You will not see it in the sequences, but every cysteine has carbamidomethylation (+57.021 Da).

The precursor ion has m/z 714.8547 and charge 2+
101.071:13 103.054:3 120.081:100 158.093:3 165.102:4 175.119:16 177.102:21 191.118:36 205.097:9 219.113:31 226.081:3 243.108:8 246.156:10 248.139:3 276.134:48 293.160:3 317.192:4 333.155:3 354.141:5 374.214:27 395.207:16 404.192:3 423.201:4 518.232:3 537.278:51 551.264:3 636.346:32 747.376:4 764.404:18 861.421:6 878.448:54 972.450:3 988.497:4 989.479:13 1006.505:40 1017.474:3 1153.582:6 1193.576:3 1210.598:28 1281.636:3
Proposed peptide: FAGFQNQVYGAAR 99%
Theoretical neutral mass: 1427.6946 Da
Matched intensity: 96%
Cleavages seen: 12 of 12
Observed mass: 1427.695 Da
Assigned peaks: 101.07 = imm Q; 120.08 = imm F; 158.09 = y1-NH3; 175.12 = y1; 177.10 = internal GF-CO; 191.12 = a2; 205.10 = internal GF; 219.11 = b2; 243.11 = internal QN; 246.16 = y2; 248.14 = a3; 276.13 = b3; 317.19 = y3; 333.16 = internal GFQ; 374.21 = y4; 395.21 = a4; 404.19 = internal AGFQ; 423.20 = b4; 518.23 = internal FQNQ; 537.28 = y5; 551.26 = b5; 636.35 = y6; 747.38 = y7-NH3; 764.40 = y7; 861.42 = y8-NH3; 878.45 = y8; 989.48 = y9-NH3; 1006.51 = y9; 1153.58 = y10; 1193.58 = y11-NH3; 1210.60 = y11; 1281.64 = y12

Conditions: Sampled organism(s): Microbacterium sp. The sample: strain: HG3. The protease here was trypsin. Instrument = Q Exactive HF.